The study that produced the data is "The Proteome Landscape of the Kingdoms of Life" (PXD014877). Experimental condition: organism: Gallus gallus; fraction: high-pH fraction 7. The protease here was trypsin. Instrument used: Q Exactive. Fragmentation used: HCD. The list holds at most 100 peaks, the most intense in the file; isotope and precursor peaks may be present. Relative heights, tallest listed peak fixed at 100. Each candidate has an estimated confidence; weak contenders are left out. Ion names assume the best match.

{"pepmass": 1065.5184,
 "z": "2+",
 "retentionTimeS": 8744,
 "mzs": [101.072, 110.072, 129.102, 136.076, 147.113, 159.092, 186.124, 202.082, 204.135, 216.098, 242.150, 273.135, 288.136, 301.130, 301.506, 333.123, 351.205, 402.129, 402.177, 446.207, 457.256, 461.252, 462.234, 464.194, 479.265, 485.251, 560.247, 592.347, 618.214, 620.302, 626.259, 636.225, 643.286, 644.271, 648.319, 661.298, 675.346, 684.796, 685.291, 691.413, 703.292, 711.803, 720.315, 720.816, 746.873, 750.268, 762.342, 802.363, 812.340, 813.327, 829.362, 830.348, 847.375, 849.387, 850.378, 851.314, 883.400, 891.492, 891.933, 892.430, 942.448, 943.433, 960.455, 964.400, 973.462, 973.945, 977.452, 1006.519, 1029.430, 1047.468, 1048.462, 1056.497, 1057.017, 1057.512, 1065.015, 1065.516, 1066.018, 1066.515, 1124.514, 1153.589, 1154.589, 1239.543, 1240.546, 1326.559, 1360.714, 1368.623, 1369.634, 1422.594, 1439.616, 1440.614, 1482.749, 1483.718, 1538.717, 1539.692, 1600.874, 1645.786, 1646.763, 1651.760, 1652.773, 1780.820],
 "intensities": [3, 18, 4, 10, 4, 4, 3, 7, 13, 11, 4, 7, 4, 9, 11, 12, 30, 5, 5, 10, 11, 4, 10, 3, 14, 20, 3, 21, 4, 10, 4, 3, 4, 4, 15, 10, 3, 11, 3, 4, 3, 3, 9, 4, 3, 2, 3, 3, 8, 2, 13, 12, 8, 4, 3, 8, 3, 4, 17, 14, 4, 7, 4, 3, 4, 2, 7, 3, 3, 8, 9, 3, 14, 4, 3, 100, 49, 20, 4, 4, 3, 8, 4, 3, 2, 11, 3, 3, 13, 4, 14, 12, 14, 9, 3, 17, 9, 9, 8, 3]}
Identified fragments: 147.11 (y1+) | 204.14 (y2+) | 351.21 (y3+) | 479.27 (y4+) | 592.35 (y5+) | 691.41 (y6+) | 891.49 (y8+) | 1006.52 (y9+) | 1153.59 (y10+) | 1482.75 (y13+) | 1645.79 (y14+) | 891.93 (y15++) | 973.46 (y16++) | 485.25 (b4+) | 648.32 (b5+) | 762.34 (b6+) | 849.39 (b7+) | 977.45 (b8+) | 1124.51 (b9+) | 1239.54 (b10+) | 684.80 (b11++) | 1439.62 (b12+) | 720.32 (b12++) | 1538.72 (b13+) | 1651.76 (b14+) | 129.10 (y1-H2O+) | 186.12 (y2-H2O+) | 461.25 (y4-H2O+) | 462.23 (y4-NH3+) | 883.40 (y15-NH3++) | 1422.59 (b12-NH3+) | 711.80 (b12-NH3++) | 457.26 (a4+) | 1056.50 (p-H2O++) | 1057.02 (p-NH3++) | 1065.52 (p++) | 202.08 (internal NS) | 216.10 (internal SQ) | 242.15 (internal LQ) | 273.14 (internal YH-CO) | 301.13 (internal YH) | 464.19 (internal YHY) | 101.07 (imm(Q)) | 110.07 (imm(H)) | 136.08 (imm(Y)) | 720.82 (b12++ M+1) | 892.43 (y15++ M+1) | 1057.51 (p-NH3++ M+1) | 1066.02 (p++ M+1) | 1066.52 (p++ M+2) | 1154.59 (y10+ M+1) | 1240.55 (b10+ M+1) | 1440.61 (b12+ M+1) | 1652.77 (b14+ M+1)
Best match: LAYHYNSQFDEAVLQFGK
Chance of being right: 99%
Lower-ranked matches: -
Explained intensity: 70%
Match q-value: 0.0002
Residues whose order the peaks leave open: L1-A2